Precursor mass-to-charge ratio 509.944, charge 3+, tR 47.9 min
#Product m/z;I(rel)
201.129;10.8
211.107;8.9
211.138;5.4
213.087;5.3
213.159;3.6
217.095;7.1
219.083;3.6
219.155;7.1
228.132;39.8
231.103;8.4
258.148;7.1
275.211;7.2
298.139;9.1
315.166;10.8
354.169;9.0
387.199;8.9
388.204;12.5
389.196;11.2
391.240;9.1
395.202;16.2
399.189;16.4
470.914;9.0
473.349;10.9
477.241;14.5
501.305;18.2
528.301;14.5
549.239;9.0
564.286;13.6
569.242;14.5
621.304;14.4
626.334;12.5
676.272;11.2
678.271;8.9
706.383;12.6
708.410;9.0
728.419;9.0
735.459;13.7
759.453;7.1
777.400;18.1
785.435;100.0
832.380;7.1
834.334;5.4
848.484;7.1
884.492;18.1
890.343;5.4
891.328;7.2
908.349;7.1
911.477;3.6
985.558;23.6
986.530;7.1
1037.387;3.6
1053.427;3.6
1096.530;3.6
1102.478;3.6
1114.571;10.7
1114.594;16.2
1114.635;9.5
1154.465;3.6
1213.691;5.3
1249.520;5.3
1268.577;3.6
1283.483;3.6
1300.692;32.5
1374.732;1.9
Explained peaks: 391.240 [y3], 528.301 [y4], 728.419 [y6], 785.435 [y7], 884.492 [y8], 985.558 [y9], 1114.594 [y10], 1300.692 [y12], 228.132 [b2], 315.166 [b3], 211.107 [b2-NH3], 298.139 [b3-NH3], 395.202 [int GSLH]
Hits:
  VQSVETVGSLHIMK | 0.99
Mods: none; Formula: C66H114N18O21S; Theoretical neutral mass: 1526.8127 Da; Protein: Fibrinogen alpha chain (A0A8K9UN39); Taxon: Oncorhynchus mykiss; Observed mass: 1526.810 Da; Order not fixed by the main ion series: V1-Q2, S9-L10, I12-K14

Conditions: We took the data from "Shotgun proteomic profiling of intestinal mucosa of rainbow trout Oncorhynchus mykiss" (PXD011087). The specimen is from Oncorhynchus mykiss. The protease here was trypsin. The experiment used TripleTOF 5600 as its mass spectrometer.